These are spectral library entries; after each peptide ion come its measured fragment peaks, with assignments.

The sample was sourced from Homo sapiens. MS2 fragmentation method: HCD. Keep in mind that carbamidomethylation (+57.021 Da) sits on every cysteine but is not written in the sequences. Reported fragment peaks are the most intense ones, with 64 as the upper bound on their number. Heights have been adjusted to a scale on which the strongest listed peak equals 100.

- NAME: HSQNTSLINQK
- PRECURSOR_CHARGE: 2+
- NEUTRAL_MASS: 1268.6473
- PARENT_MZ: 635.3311
m/z,rel_int %,label
110.071,100,immonium H
129.102,41,y1-18
130.086,17,y1-17
132.077,7,
145.097,7,
147.113,29,y1
173.128,7,
175.119,17,
197.103,18,a2
216.097,12,int(SQ)
225.098,74,b2
226.082,12,
228.133,10,int(IN)
239.150,8,
240.133,16,
243.108,26,int(QN)
257.160,20,y2-18
258.144,55,y2-17
275.171,21,y2
305.135,18,
310.131,9,
319.138,9,b6-18^2
335.146,9,b3-18
337.150,14,
353.157,9,b3
354.176,15,
355.160,34,
372.186,37,y3-17
375.679,8,b7-18^2
389.213,70,y3
431.187,7,int(SQNT)
467.199,12,b4
485.270,8,y4-17
502.296,25,y4
547.220,9,
550.235,12,b5-18
552.286,8,
568.244,9,b5
613.290,10,
615.380,8,y5
617.810,10,
619.255,10,
626.323,23,precursor-18^2
637.266,26,b6-18
655.278,25,b6
702.412,12,y6
732.340,8,
740.367,20,a7
750.350,44,b7-18
756.312,7,
768.362,61,b7
803.457,8,y7
823.409,7,
835.436,8,
853.449,13,a8
863.435,18,b8-18
881.447,26,b8
917.502,13,y8
977.476,9,b9-18
995.487,18,b9
1028.537,10,y9-17
1045.564,11,y9
1115.568,12,y10-17
1132.592,31,y10
Assignment confidence: confident, 99%

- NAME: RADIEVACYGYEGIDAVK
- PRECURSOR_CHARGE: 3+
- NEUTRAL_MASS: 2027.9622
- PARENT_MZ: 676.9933
m/z,rel_int %,label
147.113,24,y1
177.103,5,
193.097,7,int(YG-28)
202.082,13,
221.092,6,int(YG)
232.075,7,int(AC)
246.157,7,
246.180,5,y2
260.197,6,
296.106,5,
310.660,5,
317.219,7,y3
342.688,15,b6^2
343.174,7,b3
357.177,6,int(GIDA)
378.209,12,b7^2
412.716,5,
416.223,5,
417.223,6,
432.246,19,y4
456.255,12,b4
545.333,6,y5
557.303,5,a5
571.288,4,
585.299,86,b5
602.349,44,y6
604.224,7,
616.349,6,
620.314,38,
624.282,6,
656.375,11,a6
684.369,67,b6
705.324,5,
713.380,7,y7-18
727.405,13,
731.393,40,y7
736.360,6,
745.344,4,
755.406,90,b7
804.409,5,
806.387,5,
824.427,46,
863.450,6,
873.440,4,
887.439,19,a8
888.453,4,
894.458,29,y8
896.446,5,
915.435,60,b8
924.489,4,
935.434,5,
937.448,5,
941.461,5,
951.478,100,y9
970.436,6,
990.521,4,
1078.506,6,b9
1109.550,5,
1114.543,36,y10
1135.516,35,b10
1191.656,4,
1274.577,17,y11
1345.628,6,
1565.520,5,
Assignment confidence: confident, 99%

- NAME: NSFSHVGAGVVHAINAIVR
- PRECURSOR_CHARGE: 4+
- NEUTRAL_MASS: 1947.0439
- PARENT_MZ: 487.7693
m/z,rel_int %,label
136.075,21,
147.113,27,
157.060,20,
157.133,25,
159.092,19,
169.085,16,
171.113,17,
173.128,22,
174.087,20,a2
175.119,43,y1
183.114,14,
185.165,9,
199.180,36,
200.138,15,
201.124,15,
207.114,14,
210.024,24,
225.098,28,
227.175,16,
228.134,36,int(VGA)
233.165,38,
237.133,15,
242.149,18,
244.164,16,
260.196,14,
261.159,18,
274.188,53,y2
276.133,25,
285.156,20,int(VGAG)
313.222,20,
333.193,14,
341.218,22,
352.163,16,
361.220,14,
375.201,22,
387.270,26,y3
422.198,9,
431.204,71,
447.269,42,y8^2
458.310,15,y4
479.248,16,
481.287,16,
497.305,19,
505.299,19,
509.287,30,
534.305,17,
563.327,36,
572.357,39,y5
574.849,19,y11^2
583.324,17,
634.293,13,
638.880,50,y13^2
656.350,27,
674.380,16,
685.435,51,y6
688.413,35,y14^2
703.319,21,
756.472,100,y7
779.401,21,
882.422,28,
883.414,29,
893.532,66,y8
992.595,19,y9
1029.479,21,
Assignment confidence: confident, 99%

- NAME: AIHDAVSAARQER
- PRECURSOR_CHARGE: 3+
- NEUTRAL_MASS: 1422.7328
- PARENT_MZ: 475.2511
m/z,rel_int %,label
110.071,40,immonium H
129.102,4,
133.061,1,
136.075,2,
156.077,1,
157.133,28,a2
166.061,3,
175.118,7,y1
185.128,2,b2
187.072,2,int(DA)
187.144,5,
197.127,1,
215.139,2,
251.151,2,int(IH)
253.093,10,int(HD)
304.178,4,b3-18
322.188,7,b3
324.129,1,int(HDA)
407.875,2,
408.202,1,
409.215,2,y7^2
413.877,100,y11^3
422.921,1,
423.200,2,int(HDAV)
432.221,2,y3
437.209,2,b4
443.267,3,
451.572,4,y12^3
455.238,2,
458.750,4,y8^2
463.573,4,
466.248,2,
494.270,33,y9^2
508.253,1,b5
533.262,1,
542.775,2,y10-18^2
543.277,3,y10-17^2
551.783,77,y10^2
579.254,1,
611.307,2,y11-18^2
611.799,8,y11-17^2
618.183,1,
620.312,58,y11^2
625.307,3,b12^2
642.331,3,y5-17
676.861,2,y12^2
677.348,2,
713.367,2,y6-17
715.316,2,
716.311,4,
794.898,1,
800.400,7,y7-17
817.354,4,
831.445,2,
838.696,1,
847.154,1,
899.470,2,y8-17
1085.518,2,y10-17
1175.150,1,
1366.073,1,
Assignment confidence: confident, 99%